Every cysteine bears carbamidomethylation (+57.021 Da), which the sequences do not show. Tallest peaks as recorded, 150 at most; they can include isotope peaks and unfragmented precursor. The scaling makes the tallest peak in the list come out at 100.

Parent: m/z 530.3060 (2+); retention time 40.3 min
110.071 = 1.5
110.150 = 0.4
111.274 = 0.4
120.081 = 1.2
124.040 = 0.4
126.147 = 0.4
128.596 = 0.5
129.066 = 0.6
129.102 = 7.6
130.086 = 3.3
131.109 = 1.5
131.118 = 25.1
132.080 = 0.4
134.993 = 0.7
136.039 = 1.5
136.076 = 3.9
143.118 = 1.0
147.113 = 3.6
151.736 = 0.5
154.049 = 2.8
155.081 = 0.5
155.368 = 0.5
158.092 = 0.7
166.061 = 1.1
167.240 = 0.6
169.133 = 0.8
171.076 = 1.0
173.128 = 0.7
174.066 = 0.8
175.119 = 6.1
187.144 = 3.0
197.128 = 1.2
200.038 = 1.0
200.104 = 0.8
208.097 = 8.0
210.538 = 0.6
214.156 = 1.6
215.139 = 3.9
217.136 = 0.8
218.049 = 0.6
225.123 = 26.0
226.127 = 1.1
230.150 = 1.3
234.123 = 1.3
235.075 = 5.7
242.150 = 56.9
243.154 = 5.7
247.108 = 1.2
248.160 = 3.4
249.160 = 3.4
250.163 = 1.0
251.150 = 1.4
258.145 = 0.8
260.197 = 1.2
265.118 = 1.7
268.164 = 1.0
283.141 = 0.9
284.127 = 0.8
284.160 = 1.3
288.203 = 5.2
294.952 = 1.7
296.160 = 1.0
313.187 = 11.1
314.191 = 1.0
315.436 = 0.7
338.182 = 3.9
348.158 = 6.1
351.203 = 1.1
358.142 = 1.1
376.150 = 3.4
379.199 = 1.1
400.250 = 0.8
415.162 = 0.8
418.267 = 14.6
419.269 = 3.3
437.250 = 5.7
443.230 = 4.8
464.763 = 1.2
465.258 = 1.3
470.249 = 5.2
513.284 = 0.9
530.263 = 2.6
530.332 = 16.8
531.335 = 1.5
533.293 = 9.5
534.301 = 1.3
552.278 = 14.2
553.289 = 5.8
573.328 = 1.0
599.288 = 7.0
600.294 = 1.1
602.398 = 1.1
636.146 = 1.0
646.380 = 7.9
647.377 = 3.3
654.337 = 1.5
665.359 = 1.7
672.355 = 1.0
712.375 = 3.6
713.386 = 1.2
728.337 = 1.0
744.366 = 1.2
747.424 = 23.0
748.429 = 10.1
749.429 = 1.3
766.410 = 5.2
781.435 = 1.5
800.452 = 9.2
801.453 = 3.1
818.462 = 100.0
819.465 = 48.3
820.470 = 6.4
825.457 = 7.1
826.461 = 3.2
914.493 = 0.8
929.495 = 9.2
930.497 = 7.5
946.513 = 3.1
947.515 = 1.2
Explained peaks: 818.462 (y8+), 242.150 (b2+), 819.465 (y8+ M+1), 225.123 (b2-NH3+), 747.424 (y7+), 418.267 (y4+), 313.187 (b3+), 748.429 (y7+ M+1), 533.293 (y5+), 929.495 (y9-NH3+), 800.452 (y8-H2O+), 646.380 (y6+), 129.102 (y1-H2O+), 930.497 (y9-NH3+ M+1), 820.470 (y8+ M+2), 243.154 (b2+ M+1), 215.139 (internal TL), 147.113 (y1+), 248.160 (y2+), 419.269 (y4+ M+1), 647.377 (y6+ M+1), 130.086 (y1-NH3+), 801.453 (y8-H2O+ M+1), 946.513 (y9+), 187.144 (internal TL-CO), 214.156 (a2+), 230.150 (y2-H2O+), 534.301 (y5+ M+1), 749.429 (y7+ M+2), 464.763 (y9-H2O++), 947.515 (y9+ M+1), 197.128 (internal TL-H2O), 226.127 (b2-NH3+ M+1), 314.191 (b3+ M+1), 296.160 (b3-NH3+), 200.104 (internal QA), 258.145 (y5-H2O++)
Candidate: LQATLDGLTK [0.99]
Modifications: none; Intensity explained: 65%; Protein match: Cyclin-dependent kinase 2-interacting protein (CINP, Q9BW66); Location: 95-104; Taxon: Homo sapiens; Measured neutral mass: 1058.597 Da

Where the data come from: Sample origin: Homo sapiens. Note that fragmentation was by HCD.